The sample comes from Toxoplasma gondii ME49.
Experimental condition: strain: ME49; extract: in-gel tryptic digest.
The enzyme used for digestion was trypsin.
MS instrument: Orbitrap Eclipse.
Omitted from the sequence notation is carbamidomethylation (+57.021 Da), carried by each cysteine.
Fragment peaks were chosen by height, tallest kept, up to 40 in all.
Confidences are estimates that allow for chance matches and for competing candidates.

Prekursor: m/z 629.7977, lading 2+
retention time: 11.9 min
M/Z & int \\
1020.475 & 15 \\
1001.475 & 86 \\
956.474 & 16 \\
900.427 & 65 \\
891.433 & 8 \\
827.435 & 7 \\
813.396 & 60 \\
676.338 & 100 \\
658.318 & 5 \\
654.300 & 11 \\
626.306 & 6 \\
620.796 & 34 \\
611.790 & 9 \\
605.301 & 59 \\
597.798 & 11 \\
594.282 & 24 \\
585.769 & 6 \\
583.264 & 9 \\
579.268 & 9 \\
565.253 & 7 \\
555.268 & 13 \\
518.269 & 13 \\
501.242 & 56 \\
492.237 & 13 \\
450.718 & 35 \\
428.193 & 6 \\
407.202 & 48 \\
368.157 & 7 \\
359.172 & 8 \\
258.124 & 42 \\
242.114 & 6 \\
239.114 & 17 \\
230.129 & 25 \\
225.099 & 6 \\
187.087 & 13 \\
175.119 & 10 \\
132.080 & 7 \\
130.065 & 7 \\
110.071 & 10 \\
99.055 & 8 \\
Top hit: AWTSHASSQQR
Confidence in the match: 0.99
Competing matches: none
Mass error: -3.3 ppm
Share of listed intensity explained: 84%
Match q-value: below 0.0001
Protein match: Helicase associated domain (Ha2) protein (TGME49_318440, A0A125YMN8)
Protein positions: 782-792
Organism: Toxoplasma gondii
Observed mass: 1257.581 Da
Order taken from the database: S8-Q10
Peak identities:
y1	175.119
y4	518.269
y5	605.301
y6	676.338
y7	813.396
y7++	407.202
y8	900.427
y8++	450.718
y9	1001.475
y9++	501.242
y10++	594.282
b2	258.124
b3	359.172
b5	583.264
b6	654.300
y9-H2O++	492.237
y10-NH3++	585.769
b4-H2O	428.193
b5-H2O	565.253
a2	230.129
a5	555.268
a6	626.306
precursor-H2O++	620.796
int. SH	225.099
imm. H	110.071